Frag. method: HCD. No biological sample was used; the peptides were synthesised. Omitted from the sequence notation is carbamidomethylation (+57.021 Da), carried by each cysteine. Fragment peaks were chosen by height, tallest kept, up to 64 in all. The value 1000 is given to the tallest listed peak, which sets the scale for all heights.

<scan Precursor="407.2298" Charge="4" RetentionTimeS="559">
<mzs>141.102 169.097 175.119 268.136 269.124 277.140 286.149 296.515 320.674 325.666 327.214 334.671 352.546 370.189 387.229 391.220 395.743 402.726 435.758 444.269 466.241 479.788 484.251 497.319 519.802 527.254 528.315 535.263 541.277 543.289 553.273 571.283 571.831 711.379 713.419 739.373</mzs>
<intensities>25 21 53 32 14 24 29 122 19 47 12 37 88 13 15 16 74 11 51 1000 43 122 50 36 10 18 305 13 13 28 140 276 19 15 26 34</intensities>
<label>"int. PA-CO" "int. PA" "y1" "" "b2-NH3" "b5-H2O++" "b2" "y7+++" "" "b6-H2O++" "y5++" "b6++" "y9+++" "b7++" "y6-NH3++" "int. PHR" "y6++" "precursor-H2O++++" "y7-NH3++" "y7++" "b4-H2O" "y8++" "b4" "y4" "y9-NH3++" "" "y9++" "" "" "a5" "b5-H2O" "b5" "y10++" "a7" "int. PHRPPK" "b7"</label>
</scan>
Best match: ERPTSPAPHRPPKR
Probability: 0.99
PTMs: none
Monoisotopic mass: 1624.8910 Da
Error: -0.6 ppm
Matched intensity: 97%
Order taken from the database: E1-R2, P3-T4, P11-K13